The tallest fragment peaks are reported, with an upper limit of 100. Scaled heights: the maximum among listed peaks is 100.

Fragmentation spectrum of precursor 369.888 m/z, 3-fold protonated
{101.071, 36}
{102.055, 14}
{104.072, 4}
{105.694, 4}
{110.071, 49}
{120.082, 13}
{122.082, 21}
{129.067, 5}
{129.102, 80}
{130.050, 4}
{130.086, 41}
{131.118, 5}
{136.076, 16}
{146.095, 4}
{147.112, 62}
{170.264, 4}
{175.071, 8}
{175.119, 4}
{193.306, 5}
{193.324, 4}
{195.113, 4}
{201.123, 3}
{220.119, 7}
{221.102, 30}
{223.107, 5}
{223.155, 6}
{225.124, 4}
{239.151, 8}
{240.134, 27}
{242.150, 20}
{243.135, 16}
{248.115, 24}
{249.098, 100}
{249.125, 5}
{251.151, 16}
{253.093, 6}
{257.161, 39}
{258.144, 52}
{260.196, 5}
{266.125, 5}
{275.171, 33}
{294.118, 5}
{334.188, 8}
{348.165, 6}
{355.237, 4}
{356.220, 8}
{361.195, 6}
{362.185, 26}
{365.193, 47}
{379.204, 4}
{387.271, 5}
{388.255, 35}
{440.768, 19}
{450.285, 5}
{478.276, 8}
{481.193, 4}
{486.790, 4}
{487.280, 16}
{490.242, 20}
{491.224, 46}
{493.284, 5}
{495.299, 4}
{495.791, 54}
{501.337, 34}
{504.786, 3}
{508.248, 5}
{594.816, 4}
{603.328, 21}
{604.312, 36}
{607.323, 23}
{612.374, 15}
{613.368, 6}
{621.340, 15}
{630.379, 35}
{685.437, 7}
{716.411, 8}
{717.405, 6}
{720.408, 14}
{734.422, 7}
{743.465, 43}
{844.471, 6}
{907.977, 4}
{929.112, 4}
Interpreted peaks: y1 +K 147.112, y2 +Q 275.171, y3 +L 388.255, y4 +L 501.337, y5 +Q(+0.98) 630.379, y6 +I 743.465, y7++ +H 440.768, b3 +VQH 365.193, b4 +I 478.276, b5 +Q(+0.98) 607.323, b6 +L 720.408, y1-H2O 129.102, y1-NH3 130.086, y2-H2O 257.161, y2-NH3 258.144, b3-NH3 348.165, a4 450.285, IQ(+0.98)L internal 356.220, QHIQ(+0.98) internal 508.248, imm Q 101.071, imm H 110.071
Proposed peptide: VQHIQ(+0.98)LLQK, 99%
Modified residues: deamidation on Q5; Formula: C50H86N14O14; Backbone bonds with an ion: 7 of 8; Source protein: Fibrinogen alpha chain (FGA, P02671); Protein positions: 149-157; Taxon: Homo sapiens; Observed mass: 1106.642 Da; Residues whose order the peaks leave open: V1-Q2

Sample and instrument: The sample is from Homo sapiens. enzyme=trypsin. Fragmentation used: HCD.